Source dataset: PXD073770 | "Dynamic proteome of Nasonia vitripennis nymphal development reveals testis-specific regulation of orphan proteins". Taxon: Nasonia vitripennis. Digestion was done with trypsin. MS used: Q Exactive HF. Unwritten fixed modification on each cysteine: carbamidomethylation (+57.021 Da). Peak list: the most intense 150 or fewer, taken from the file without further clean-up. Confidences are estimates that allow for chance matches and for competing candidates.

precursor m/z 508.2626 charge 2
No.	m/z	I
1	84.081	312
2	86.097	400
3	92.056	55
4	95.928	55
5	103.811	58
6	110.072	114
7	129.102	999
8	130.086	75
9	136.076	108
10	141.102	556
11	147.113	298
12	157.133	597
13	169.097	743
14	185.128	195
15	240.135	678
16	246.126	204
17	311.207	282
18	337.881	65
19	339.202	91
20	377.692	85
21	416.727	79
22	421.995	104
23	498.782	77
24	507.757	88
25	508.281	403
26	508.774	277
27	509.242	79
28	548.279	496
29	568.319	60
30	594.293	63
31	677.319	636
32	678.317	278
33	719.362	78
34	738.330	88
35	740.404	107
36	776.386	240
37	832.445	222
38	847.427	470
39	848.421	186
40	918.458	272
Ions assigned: 169.097 (b2), 240.135 (b3), 677.319 (y6), 141.102 (a2), 548.279 (y5), 847.427 (y8), 311.207 (a4), 678.317 (y6 isotope), 918.458 (y9), 776.386 (y7), 339.202 (b4)
Sequence: PAAVEGTTNR
Assignment confidence: 99%
Other contenders: none
Calculated mass: 1014.5094 Da
Precursor mass error: +1.2 ppm
Backbone bonds with an ion: 5 of 9
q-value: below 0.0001
Source protein: H15 domain-containing protein (100121809, A0A7M7LMQ1)
Position in protein: 2-11
Organism: Nasonia vitripennis
Order not fixed by the main ion series: G6-R10